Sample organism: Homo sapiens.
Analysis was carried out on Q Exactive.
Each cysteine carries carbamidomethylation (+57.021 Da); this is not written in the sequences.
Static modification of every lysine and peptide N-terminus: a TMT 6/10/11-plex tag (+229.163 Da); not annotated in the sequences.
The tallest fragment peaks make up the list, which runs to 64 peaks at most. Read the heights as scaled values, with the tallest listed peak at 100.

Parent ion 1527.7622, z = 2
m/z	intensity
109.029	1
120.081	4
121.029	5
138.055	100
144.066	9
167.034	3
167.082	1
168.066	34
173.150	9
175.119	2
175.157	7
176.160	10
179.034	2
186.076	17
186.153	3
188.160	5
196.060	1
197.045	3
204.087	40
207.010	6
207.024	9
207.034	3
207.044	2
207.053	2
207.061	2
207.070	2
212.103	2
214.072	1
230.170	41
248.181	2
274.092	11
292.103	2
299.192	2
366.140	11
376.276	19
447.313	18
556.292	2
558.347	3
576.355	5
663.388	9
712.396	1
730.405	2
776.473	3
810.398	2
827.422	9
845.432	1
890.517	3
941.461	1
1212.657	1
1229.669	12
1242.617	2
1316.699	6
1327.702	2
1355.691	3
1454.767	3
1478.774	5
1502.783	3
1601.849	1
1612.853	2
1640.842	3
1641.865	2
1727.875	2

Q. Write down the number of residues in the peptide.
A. It has 22 residues.

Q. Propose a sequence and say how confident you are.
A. S(ph)QERDNLGMLVWSPNQNLSEAK (confident, 99%)

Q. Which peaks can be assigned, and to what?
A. intact tag 230.170 | y1 376.276 | y2 447.313 | b3-H3PO4 556.292 | y3-H2O 558.347 | y3 576.355 | y4 663.388 | b4-H3PO4 712.396 | y5 776.473 | b5-H3PO4 827.422 | y6 890.517 | b6-H3PO4 941.461 | y9 1229.669 | b9-H3PO4 1242.617 | y10 1316.699 | b10-H3PO4 1355.691 | b11-H3PO4 1454.767 | parent-H3PO4++ 1478.774 | y11 1502.783 | y12 1601.849 | b12-H3PO4 1640.842 | b12-H3PO4 iso1 1641.865 | b13-H3PO4 1727.875

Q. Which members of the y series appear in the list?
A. y1, y2, y3, y4, y5, y6, y9, y10, y11 and y12.